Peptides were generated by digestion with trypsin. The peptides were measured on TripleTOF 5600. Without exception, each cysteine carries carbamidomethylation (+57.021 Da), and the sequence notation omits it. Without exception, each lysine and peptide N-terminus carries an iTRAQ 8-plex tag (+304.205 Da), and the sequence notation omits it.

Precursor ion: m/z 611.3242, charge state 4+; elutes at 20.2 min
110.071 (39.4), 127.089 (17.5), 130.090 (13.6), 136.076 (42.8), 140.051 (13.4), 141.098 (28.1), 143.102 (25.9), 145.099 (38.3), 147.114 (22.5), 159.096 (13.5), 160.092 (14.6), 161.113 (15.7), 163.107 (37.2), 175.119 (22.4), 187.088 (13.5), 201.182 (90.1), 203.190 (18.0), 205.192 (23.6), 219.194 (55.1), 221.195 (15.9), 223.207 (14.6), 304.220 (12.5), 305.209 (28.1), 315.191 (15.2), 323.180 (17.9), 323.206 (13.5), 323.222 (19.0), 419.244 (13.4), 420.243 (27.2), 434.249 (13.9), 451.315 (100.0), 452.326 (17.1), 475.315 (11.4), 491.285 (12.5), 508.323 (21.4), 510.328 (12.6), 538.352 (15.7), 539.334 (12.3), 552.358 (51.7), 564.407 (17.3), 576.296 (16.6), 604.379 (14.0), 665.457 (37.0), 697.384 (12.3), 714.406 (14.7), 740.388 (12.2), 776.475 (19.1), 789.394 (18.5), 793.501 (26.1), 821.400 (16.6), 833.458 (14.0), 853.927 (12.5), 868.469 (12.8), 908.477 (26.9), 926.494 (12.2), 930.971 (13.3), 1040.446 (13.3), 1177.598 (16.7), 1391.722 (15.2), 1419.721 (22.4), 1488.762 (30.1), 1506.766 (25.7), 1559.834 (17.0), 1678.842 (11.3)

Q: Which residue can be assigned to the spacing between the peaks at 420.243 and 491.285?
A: Subtraction gives 71.042, which matches the residue mass of alanine (A) (71.037).

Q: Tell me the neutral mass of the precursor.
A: (m/z − 1.00728) × 4 = 2441.268 Da.

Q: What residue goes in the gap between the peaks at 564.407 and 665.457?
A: Gap of 101.050 observed, consistent with residue mass 101.048 for threonine (T).

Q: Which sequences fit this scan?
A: DATNDRVTIESAEATLK (99%)

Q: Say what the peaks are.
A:
* 420.243 = b1+
* 451.315 = y1+
* 491.285 = b2+
* 564.407 = y2+
* 665.457 = y3+
* 789.394 = b12++
* 821.400 = b5+
* 853.927 = b13++
* 930.971 = b15-H2O++
* 1177.598 = b8+
* 1419.721 = b10+
* 1488.762 = b11-H2O+
* 1506.766 = b11+

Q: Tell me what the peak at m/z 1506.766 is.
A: m/z 1506.766, ion b11+, the first 11 residues (DATNDRVTIES), charge 1+.

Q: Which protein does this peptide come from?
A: Isocitrate dehydrogenase [NADP] (Ahy_A07g036106, A0A445CF97), residues 52 to 68; it is shared, with other genes numbering 1.

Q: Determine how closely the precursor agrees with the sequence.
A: Theoretical m/z 611.3379; mass error -22.3 ppm.